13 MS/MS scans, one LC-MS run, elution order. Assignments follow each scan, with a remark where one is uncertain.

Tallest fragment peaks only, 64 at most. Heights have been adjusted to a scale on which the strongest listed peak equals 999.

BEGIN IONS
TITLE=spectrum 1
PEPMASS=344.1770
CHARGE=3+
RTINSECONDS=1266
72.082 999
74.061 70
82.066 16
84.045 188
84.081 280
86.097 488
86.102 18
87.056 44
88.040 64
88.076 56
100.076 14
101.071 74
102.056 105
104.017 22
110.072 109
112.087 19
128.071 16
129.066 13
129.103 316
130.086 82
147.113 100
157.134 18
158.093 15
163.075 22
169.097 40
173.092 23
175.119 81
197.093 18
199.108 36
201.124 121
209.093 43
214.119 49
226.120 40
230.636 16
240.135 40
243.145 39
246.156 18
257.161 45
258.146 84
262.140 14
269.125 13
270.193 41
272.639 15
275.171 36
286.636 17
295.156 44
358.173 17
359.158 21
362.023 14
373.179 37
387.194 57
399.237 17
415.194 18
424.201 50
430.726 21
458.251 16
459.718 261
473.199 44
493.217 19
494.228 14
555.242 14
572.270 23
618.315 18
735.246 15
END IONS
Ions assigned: 147.11 y1, 74.06 y1(2+), 258.15 b2, 387.19 b3, 129.10 y1-18, 130.09 y1-17, 240.14 b2-18, 84.05 E-18 immonium, 84.08 K-17 immonium, 88.04 D immonium, 102.06 E immonium, 112.09 R-17 immonium
Likeliest peptide: KEEDPERK [low]

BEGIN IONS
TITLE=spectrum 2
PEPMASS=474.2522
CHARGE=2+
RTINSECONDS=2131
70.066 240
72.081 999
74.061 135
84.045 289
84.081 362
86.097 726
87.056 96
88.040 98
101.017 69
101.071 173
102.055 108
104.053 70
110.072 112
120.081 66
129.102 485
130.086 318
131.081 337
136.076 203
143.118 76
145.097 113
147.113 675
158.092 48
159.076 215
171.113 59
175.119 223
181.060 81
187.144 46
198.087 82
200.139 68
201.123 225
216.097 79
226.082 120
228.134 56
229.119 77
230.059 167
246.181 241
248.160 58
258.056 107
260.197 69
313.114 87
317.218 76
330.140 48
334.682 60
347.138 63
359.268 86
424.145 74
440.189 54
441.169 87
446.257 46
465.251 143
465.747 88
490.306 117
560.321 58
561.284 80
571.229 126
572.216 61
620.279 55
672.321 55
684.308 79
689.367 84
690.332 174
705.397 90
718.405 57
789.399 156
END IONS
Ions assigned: 147.11 y1, 246.18 y2, 359.27 y3, 490.31 y4, 705.40 y6, 330.14 b3, 129.10 y1-18, 130.09 y1-17, 226.08 b2-17, 313.11 b3-17, 440.19 b4-18, 441.17 b4-17, 571.23 b5-18, 572.22 b5-17, 684.31 b6-18, 101.07 a1, 465.25 parent-18(2+), 198.09 int(SQ-18), 216.10 int(SQ), 347.14 int(SQM), 72.08 V immonium, 84.05 Q-17 immonium, 84.08 K-17 immonium, 86.10 L/I immonium, 87.06 N immonium, 104.05 M immonium
Likeliest peptide: QNSQMIVK [high]
Apparently also in the isolation window: SAVEDEGLK, 2+, precursor 474.24. Ions: 159.08 b2, 260.20 y2, 317.22 y3, 446.26 y4, 561.28 y5, 690.33 y6, 789.40 y7

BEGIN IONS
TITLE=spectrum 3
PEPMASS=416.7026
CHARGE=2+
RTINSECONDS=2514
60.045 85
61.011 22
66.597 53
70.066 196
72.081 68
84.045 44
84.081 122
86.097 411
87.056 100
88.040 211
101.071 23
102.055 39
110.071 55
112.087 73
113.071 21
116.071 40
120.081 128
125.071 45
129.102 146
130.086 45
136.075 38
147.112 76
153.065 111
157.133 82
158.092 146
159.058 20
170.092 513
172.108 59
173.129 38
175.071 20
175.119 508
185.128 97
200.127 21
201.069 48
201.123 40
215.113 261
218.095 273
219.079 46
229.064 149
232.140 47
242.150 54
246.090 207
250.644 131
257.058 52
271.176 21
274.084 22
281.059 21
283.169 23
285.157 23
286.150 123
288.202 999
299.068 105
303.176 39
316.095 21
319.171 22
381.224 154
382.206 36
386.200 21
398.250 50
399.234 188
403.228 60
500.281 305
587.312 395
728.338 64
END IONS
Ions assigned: 175.12 y1, 288.20 y2, 403.23 y3, 500.28 y4, 250.64 y4(2+), 587.31 y5, 246.09 b2, 158.09 y1-17, 271.18 y2-17, 386.20 y3-17, 285.16 y5-18(2+), 229.06 b2-17, 316.10 b3-17, 87.06 a1, 218.10 a2, 201.07 int(MS-18), 219.08 int(MS), 60.05 S immonium, 70.07 P immonium, 86.10 L/I immonium, 88.04 D immonium, 112.09 R-17 immonium
Likeliest peptide: NMSPDLR [high]

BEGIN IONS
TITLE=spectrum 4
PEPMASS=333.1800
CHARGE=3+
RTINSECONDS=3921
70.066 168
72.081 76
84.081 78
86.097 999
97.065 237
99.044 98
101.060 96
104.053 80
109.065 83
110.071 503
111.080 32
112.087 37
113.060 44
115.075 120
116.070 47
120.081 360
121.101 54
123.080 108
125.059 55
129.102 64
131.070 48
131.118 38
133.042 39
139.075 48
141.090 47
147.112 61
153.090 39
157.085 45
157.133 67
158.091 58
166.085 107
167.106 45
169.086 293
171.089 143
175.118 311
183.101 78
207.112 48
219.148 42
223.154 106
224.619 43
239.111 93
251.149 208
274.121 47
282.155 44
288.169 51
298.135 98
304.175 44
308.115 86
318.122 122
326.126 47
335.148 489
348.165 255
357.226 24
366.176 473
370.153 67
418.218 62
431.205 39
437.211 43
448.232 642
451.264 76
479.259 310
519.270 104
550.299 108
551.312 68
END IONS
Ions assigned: 175.12 y1, 335.15 y2, 448.23 y3, 224.62 y3(2+), 519.27 y4, 251.15 b2, 366.18 b3, 479.26 b4, 550.30 b5, 158.09 y1-17, 318.12 y2-17, 431.21 y3-17, 348.17 b3-18, 223.15 a2, 451.26 a4, 274.12 int(LC[+57.0215]), 86.10 L/I immonium, 110.07 H immonium, 112.09 R-17 immonium, 133.04 C(cam) immonium
Likeliest peptide: HLDLALC[+57.0215]R [high]

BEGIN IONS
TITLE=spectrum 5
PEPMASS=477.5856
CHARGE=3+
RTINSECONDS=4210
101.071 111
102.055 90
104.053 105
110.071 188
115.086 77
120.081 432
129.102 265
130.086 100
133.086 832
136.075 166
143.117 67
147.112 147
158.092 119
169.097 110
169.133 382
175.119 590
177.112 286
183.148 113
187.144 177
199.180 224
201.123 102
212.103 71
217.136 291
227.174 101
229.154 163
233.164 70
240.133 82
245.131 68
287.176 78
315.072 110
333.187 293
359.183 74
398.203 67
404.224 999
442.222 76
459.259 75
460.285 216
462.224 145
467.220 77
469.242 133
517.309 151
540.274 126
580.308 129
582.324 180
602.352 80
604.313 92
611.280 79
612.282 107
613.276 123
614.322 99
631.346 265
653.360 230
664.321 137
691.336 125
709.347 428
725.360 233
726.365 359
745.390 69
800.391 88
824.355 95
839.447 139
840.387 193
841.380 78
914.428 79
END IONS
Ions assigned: 175.12 y1, 333.19 y3, 404.22 y4, 517.31 y5, 631.35 y6, 582.32 b7, 653.36 b8, 800.39 b9, 914.43 b10, 158.09 y1-17, 614.32 y6-17, 183.15 a2, 240.13 int(PAA), 398.20 int(PAASA), 469.24 int(PAASAA), 104.05 M immonium
Likeliest peptide: IPAASAAAM[+15.9949]NLASAR [high]
Apparently also in the isolation window: LMELYER, 2+, precursor 477.24. Ions: 245.13 b2, 467.22 y3, 580.31 y4, 709.35 y5, 840.39 y6

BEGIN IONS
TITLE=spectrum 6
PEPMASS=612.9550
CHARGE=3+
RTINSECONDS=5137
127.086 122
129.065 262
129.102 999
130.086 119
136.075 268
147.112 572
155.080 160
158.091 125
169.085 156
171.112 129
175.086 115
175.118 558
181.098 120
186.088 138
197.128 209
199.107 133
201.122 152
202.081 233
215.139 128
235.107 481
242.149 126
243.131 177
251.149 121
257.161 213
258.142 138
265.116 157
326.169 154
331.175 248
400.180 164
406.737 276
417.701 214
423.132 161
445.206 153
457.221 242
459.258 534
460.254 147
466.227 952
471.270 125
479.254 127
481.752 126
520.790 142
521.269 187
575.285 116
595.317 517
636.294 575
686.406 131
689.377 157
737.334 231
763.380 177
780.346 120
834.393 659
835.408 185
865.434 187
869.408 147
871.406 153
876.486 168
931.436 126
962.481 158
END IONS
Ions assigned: 175.12 y1, 521.27 y5, 636.29 y6, 737.33 y7, 834.39 y8, 417.70 y8(2+), 931.44 y9, 466.23 y9(2+), 158.09 y1-17, 457.22 y9-18(2+), 265.12 a2, 136.08 Y immonium
Likeliest peptide: EYIEELEPPTDSSTAR [fairly high]

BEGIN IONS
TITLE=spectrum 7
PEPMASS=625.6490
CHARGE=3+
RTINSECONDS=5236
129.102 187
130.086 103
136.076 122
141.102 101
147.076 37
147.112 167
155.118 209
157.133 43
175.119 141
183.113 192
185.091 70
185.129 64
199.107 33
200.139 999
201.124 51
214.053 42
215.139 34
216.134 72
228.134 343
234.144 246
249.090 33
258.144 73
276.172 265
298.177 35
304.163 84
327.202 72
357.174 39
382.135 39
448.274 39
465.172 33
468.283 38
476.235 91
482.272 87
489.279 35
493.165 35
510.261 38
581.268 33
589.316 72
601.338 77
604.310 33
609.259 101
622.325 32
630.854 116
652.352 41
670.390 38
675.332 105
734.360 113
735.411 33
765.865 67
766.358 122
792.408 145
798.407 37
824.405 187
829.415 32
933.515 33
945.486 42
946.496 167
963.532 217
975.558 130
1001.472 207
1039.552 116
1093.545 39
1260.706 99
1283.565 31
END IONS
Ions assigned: 147.11 y1, 234.14 y2, 448.27 y4, 298.18 y5(2+), 829.42 y7, 1039.55 y9, 824.41 y14(2+), 228.13 b2, 327.20 b3, 129.10 y1-18, 130.09 y1-17, 216.13 y2-18, 765.87 y13-18(2+), 766.36 y13-17(2+), 792.41 y14-64(2+), 200.14 a2, 604.31 parent-64(3+), 357.17 int(VQE), 382.14 int(EDH)
Likeliest peptide: NIVQEDHPIM[+15.9949]SFTISK [high]

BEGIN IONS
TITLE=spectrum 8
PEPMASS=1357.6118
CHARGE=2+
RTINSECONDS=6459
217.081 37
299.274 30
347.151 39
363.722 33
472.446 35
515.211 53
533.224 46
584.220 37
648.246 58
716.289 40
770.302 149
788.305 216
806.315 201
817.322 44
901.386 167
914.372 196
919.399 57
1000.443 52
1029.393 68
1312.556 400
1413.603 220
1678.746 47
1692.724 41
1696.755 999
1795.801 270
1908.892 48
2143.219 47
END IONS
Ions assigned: 914.37 y8, 1029.39 y9, 1312.56 y12, 1413.60 y13, 1696.76 y16, 1795.80 y17, 1908.89 y18, 648.25 b7, 806.32 b9, 919.40 b10, 1678.75 y16-18, 788.31 b9-18, 901.39 b10-18, 1000.44 b11-18, 217.08 int(DT)
Likeliest peptide: DSASDTASAIVPSVTPSVDSDDESFSK [fairly high]

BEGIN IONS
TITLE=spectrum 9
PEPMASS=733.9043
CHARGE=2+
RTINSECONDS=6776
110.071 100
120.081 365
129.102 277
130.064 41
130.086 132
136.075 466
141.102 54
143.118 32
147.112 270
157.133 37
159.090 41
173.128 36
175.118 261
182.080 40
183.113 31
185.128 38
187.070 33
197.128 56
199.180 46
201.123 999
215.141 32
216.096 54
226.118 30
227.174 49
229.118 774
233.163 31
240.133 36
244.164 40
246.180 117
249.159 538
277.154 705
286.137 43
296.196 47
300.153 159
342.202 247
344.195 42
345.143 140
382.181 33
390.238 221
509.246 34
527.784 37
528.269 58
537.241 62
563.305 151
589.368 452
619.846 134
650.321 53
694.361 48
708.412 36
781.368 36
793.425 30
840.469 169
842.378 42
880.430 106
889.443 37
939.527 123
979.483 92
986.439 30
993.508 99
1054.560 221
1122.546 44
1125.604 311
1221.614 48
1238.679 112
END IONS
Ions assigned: 147.11 y1, 246.18 y2, 589.37 y5, 840.47 y7, 939.53 y8, 1054.56 y9, 527.78 y9(2+), 1125.60 y10, 563.31 y10(2+), 1238.68 y11, 619.85 y11(2+), 229.12 b2, 342.20 b3, 528.27 b5, 1122.55 b10, 1221.61 b11, 129.10 y1-18, 130.09 y1-17, 201.12 a2, 157.13 int(LA-28), 185.13 int(LA), 187.07 int(AD), 199.18 int(IL-28), 227.17 int(IL), 286.14 int(ADV), 300.15 int(LAD), 344.20 int(PFV), 110.07 H immonium, 120.08 F immonium
Likeliest peptide: DILADVNHPFVVK [high]

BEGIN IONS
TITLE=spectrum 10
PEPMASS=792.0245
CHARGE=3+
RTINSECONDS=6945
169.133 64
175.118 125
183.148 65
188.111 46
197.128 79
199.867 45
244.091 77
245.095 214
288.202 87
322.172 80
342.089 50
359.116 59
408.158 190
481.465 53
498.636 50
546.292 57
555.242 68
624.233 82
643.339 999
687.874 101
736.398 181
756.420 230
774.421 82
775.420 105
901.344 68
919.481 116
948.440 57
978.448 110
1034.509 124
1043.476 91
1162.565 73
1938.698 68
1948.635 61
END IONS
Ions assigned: 175.12 y1, 288.20 y2, 546.29 y4, 643.34 y5, 322.17 y5(2+), 756.42 y6, 919.48 y7, 1034.51 y8, 1162.57 y9, 901.34 b7, 169.13 int(PV-28), 197.13 int(PV), 244.09 int(DQ), 245.10 int(PM[+15.9949]), 359.12 int(DQD), 408.16 int(PM[+15.9949]Y), 555.24 int(PVDQD), 624.23 int(PM[+15.9949]YSE)
Likeliest peptide: YNPM[+15.9949]YSEPVDQDYLPEELR [high]

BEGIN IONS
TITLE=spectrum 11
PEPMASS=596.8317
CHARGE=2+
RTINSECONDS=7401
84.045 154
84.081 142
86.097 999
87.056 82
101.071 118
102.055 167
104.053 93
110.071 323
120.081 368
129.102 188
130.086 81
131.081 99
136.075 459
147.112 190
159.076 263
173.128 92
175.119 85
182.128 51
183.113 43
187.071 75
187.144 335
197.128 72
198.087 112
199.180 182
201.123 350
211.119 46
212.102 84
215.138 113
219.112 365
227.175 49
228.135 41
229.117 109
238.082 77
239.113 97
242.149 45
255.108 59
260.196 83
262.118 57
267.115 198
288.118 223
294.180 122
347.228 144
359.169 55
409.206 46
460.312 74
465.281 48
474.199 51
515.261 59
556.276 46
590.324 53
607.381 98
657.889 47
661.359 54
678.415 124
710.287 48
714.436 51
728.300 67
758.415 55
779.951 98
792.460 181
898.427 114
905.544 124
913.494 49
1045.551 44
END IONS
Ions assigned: 147.11 y1, 260.20 y2, 347.23 y3, 460.31 y4, 607.38 y5, 678.42 y6, 792.46 y7, 905.54 y8, 159.08 b2, 288.12 b3, 129.10 y1-18, 130.09 y1-17, 131.08 a2, 84.05 E-18 immonium, 84.08 K-17 immonium, 86.10 L/I immonium, 87.06 N immonium, 102.06 E immonium, 120.08 F immonium
Likeliest peptide: TGELNAFLSLK [high]

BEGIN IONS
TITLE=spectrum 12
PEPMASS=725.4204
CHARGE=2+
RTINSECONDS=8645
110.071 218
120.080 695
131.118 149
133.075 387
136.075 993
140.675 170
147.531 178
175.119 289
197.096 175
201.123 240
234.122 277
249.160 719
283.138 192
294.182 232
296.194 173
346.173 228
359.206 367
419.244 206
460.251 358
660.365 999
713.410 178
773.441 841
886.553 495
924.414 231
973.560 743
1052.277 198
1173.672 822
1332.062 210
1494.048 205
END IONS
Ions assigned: 175.12 y1, 359.21 y3, 460.25 y4, 660.37 y6, 773.44 y7, 886.55 y8, 973.56 y9, 1173.67 y11, 346.17 b3-18, 249.16 a2, 201.12 int(SL), 136.08 Y immonium
Likeliest peptide: LYSLSLLSLTPSR [high]

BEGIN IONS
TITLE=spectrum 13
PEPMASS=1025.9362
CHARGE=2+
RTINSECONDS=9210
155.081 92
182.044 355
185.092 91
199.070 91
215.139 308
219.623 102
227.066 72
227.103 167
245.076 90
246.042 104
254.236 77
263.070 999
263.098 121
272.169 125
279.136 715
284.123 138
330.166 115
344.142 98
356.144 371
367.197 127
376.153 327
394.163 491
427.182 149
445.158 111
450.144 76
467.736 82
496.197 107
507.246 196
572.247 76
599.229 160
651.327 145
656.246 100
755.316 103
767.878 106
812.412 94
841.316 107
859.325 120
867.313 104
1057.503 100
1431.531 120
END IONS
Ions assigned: 279.14 y2, 394.16 y3, 507.25 y4, 245.08 b2, 859.33 b8, 1431.53 b14, 215.14 y2-64, 330.17 y3-64, 376.15 y3-18, 1057.50 y10-64, 227.07 b2-18, 841.32 b8-18, 284.12 int(GPE), 344.14 int(DDL), 356.14 int(PEE), 427.18 int(PEEA), 445.16 int(DVDD), 599.23 int(PEEAGD)
Likeliest peptide: EDTTGPEEAGDVDDLLDM[+15.9949]I [fairly high]

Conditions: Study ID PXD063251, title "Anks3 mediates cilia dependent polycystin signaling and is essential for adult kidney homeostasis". The analysed material came from Mus musculus. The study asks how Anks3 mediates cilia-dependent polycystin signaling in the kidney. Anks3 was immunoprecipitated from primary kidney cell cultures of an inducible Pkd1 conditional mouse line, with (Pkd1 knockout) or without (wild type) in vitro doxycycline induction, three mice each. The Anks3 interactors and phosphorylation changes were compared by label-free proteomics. Sample details: strain: Pkd1 flox/flox; Pax8rtTA; TetOCre; material: primary kidney cell culture; extract: anti-Anks3 immunoprecipitate, 75 kDa gel band. The protein sample was treated with trypsin for digestion. Instrument used: Q Exactive Plus.